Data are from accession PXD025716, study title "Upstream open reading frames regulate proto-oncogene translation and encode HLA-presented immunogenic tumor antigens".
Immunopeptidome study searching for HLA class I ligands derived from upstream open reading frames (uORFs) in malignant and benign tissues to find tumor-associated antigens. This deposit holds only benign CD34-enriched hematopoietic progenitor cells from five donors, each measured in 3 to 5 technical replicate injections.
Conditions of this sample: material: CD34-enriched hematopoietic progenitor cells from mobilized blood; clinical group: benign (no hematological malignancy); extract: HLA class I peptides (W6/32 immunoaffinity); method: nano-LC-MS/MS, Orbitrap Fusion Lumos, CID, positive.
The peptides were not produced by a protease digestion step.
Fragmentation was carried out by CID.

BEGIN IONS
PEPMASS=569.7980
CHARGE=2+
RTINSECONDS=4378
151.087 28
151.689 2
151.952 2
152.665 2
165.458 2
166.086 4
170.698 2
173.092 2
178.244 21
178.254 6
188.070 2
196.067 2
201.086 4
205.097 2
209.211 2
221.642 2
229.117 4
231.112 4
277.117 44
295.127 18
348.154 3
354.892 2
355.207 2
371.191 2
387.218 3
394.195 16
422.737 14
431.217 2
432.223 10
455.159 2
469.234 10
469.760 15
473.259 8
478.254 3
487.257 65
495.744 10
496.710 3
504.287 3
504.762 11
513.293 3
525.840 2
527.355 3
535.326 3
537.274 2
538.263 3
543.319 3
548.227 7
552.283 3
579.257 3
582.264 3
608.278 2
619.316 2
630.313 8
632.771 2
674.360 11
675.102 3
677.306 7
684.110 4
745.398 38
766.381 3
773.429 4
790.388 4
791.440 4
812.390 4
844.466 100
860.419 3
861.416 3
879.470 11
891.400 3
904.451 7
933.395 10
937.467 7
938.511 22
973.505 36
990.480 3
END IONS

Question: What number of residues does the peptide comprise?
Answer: The peptide is 10 residues long.

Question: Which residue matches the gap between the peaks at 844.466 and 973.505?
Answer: Subtraction gives 129.039, which matches the residue mass of glutamate (E) (129.043).

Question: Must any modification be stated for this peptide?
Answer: No reportable modification.

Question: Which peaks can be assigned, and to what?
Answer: 166.086 is y(1) +F, 295.127 is y(2) +E, 394.195 is y(3) +V, 791.440 is y(7), 938.511 is y(8) +F, 469.760 is y(8)^2, 201.086 is b(2) +AE, 348.154 is b(3) +F, 674.360 is b(6) +GRI, 745.398 is b(7) +A, 844.466 is b(8) +V, 422.737 is b(8)^2, 973.505 is b(9) +E, 487.257 is b(9)^2, 277.117 is y(2)-H2O, 773.429 is y(7)-H2O, 387.218 is y(7)-H2O^2, 478.254 is b(9)-H2O^2, 173.092 is a(2), 205.097 is int. FG, 229.117 is int. VE

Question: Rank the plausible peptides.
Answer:
* AEFGRIAVEF [high]